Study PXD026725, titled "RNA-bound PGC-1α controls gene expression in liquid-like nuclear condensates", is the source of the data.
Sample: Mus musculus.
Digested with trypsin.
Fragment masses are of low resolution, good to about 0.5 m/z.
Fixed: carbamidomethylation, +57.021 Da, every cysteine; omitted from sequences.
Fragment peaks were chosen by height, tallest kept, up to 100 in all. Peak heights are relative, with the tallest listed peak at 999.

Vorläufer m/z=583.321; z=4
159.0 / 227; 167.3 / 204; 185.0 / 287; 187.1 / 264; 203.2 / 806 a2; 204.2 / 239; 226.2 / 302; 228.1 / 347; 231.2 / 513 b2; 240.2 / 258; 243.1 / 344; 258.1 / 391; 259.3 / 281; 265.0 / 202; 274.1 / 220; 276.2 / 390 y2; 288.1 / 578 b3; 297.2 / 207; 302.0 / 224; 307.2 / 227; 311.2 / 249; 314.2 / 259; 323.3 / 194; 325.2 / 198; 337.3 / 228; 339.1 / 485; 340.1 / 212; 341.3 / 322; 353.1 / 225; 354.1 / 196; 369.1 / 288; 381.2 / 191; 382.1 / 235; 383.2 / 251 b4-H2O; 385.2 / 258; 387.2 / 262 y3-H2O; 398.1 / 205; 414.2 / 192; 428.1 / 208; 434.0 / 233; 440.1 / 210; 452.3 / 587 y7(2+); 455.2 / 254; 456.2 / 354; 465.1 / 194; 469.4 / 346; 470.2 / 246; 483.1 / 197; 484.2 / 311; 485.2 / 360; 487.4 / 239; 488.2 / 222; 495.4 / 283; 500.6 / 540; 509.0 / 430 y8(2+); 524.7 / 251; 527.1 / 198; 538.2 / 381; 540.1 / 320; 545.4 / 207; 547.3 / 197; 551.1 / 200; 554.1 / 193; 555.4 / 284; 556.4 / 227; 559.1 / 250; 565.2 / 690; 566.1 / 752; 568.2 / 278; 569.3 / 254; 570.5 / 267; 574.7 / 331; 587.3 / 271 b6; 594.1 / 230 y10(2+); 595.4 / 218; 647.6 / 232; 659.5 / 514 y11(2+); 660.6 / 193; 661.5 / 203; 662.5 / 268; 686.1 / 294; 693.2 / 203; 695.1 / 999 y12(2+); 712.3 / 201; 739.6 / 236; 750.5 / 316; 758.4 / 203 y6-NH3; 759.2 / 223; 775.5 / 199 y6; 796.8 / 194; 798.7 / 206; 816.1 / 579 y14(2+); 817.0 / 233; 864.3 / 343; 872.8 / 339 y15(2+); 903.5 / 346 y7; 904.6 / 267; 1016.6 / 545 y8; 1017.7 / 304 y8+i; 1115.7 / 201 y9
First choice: TEGLSVLNQAMAVIKEKIEEK [0.99]
PTMs: none
Chemical formula: C101H176N26O34S
Calculated monoisotopic mass: 2329.2563 Da
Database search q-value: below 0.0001
Protein's organism: Mus musculus
Precursor neutral mass: 2329.255 Da